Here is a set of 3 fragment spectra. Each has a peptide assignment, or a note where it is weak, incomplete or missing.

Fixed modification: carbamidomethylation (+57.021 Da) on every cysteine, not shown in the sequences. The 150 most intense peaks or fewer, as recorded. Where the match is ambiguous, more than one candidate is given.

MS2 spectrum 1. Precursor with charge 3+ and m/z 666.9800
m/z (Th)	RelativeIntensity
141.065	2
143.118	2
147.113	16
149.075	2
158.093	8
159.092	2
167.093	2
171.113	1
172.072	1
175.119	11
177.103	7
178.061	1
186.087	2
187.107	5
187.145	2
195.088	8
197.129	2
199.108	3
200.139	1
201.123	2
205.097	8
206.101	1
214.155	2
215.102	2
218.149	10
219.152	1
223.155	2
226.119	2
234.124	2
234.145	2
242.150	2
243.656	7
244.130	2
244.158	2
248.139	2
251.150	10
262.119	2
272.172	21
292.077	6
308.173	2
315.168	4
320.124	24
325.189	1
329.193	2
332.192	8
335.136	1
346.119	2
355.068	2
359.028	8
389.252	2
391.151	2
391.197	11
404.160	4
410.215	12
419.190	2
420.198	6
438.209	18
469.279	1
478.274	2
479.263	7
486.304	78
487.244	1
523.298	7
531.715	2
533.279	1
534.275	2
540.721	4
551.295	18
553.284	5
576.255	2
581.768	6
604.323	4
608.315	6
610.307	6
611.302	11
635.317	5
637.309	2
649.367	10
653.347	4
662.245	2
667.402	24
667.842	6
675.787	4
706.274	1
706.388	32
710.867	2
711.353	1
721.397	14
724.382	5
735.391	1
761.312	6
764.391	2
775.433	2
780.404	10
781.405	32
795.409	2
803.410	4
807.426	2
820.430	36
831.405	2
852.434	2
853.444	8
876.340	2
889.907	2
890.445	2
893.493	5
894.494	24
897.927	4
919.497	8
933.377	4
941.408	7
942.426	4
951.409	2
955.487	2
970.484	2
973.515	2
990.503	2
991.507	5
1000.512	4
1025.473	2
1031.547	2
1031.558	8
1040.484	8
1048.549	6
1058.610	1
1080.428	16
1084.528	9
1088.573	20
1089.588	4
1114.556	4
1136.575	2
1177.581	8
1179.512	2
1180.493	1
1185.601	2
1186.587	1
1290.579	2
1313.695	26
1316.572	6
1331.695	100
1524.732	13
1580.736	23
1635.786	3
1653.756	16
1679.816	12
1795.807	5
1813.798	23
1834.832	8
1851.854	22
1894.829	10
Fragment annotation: 158.093: y1-NH3 | 175.119: y1 | 177.103: a2 | 205.097: b2 | 206.101: b2 iso1 | 243.656: y4++ | 244.158: y4++ iso1 | 320.124: b3 | 325.189: y5++ | 335.136: int NGY | 389.252: y3 | 391.197: a4 | 404.160: int CDK | 419.190: b4 | 469.279: y4-NH3 | 486.304: y4 | 531.715: b9-H2O++ | 540.721: b9++ | 649.367: y5 | 653.347: y11++ | 675.787: b12++ | 706.388: y6 | 803.410: y7-NH3 | 820.430: y7 | 831.405: y14-H2O++ | 897.927: y15++ | 919.497: y8 | 933.377: b8-H2O | 1048.549: y9 | 1080.428: b9 | 1177.581: y10 | 1179.512: b10 | 1580.736: y13 | 1679.816: y14 | 1834.832: y16-NH3 | 1851.854: y16
Potential peptides:
- FGDVCDKEEVNGYPTLR (0.99)
Elemental formula: C86H131N23O30S
Theoretical neutral mass: 1997.9153 Da
Observed mass: 1997.918 Da
Residues the ladder does not order: C5-D6, T15-L16

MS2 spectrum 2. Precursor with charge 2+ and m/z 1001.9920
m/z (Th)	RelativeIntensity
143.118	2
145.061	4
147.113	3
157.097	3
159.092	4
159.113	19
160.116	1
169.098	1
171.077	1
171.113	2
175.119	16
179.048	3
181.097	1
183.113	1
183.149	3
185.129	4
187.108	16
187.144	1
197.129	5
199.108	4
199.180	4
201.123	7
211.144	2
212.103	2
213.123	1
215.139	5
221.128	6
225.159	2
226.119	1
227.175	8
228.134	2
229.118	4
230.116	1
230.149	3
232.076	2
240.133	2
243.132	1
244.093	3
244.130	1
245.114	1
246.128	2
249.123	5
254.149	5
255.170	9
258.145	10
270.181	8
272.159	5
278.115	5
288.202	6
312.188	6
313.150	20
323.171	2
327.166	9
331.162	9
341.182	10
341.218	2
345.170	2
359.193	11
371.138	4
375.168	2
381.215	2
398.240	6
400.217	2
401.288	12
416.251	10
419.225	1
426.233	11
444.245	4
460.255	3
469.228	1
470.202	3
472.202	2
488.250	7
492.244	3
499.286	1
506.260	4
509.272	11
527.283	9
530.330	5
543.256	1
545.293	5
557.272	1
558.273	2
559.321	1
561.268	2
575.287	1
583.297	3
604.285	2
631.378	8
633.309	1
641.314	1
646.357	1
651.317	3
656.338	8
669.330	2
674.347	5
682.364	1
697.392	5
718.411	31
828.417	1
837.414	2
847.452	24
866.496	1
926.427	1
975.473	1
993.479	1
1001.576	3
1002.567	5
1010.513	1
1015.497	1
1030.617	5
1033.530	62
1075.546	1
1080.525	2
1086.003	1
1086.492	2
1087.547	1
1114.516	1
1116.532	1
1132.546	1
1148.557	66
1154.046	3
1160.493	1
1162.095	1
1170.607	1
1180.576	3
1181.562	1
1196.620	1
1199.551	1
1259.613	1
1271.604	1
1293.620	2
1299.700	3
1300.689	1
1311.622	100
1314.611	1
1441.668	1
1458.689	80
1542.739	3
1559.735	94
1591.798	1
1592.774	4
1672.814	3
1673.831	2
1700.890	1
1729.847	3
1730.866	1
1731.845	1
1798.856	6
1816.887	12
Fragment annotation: 143.118: int GL-CO | 145.061: int SG | 159.092: imm W | 159.113: a2 | 160.116: a2 iso1 | 169.098: b2-H2O | 171.113: int GL | 175.119: y1 | 187.108: b2 | 187.144: int LT-CO | 197.129: int LT-H2O | 199.180: int LI-CO | 215.139: int LT | 221.128: int TF-CO | 226.119: int VSG-H2O | 227.175: int LI | 240.133: int SGL-H2O | 243.132: int EL | 244.130: int VSG | 249.123: int TF | 254.149: int GLT-H2O | 258.145: int SGL | 272.159: int GLT | 288.202: y2 | 313.150: b4-H2O | 331.162: b4 | 359.193: int SGLT | 401.288: y3 | 416.251: a5 | 426.233: b5-H2O | 444.245: b5 | 527.283: b6-H2O | 530.330: y4 | 545.293: b6 | 631.378: y5 | 674.347: b7-H2O | 718.411: y6 | 837.414: b8-H2O | 847.452: y7 | 993.479: p-NH3++ | 1033.530: y8 | 1148.557: y9 | 1293.620: y10-H2O | 1311.622: y10 | 1441.668: y11-NH3 | 1458.689: y11 | 1559.735: y12 | 1672.814: y13 | 1673.831: y13 iso1 | 1729.847: y14 | 1798.856: y15-H2O | 1816.887: y15
Potential peptides:
- SVSGLTFYDWESTELIR (0.99)
Elemental formula: C91H135N21O30
Theoretical neutral mass: 2001.9684 Da
Observed mass: 2001.969 Da
Residues the ladder does not order: S1-V2

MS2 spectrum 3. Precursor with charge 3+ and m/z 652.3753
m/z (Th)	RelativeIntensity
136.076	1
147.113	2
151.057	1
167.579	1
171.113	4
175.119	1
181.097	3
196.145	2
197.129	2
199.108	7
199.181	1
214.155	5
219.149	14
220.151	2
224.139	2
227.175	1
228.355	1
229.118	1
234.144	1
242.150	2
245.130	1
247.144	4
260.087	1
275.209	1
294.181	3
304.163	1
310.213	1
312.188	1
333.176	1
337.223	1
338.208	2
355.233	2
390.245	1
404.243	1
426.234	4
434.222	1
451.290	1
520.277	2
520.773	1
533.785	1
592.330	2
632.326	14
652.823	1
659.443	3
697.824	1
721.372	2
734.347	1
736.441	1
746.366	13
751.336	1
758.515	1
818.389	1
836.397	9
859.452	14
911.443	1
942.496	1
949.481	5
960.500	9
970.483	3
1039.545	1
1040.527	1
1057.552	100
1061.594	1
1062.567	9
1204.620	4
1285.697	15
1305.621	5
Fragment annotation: 147.113: y1 | 275.209: y2 | 404.243: b8++ | 533.785: b11++ | 659.443: y6 | 736.441: b7 | 758.515: y7 | 1061.594: y10
Potential peptides:
- LNRLPAAASGDMVLATVKK (0.60)
- another sequence or form (0.40)
Observed mass: 1954.104 Da

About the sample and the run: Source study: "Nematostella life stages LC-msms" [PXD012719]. In terms of species, the sample is from Nematostella vectensis. The peptides result from digestion with trypsin. Measured on Q Exactive. The peak lists were processed by MaxQuant, which moves fragments of known charge to their 1+ m/z.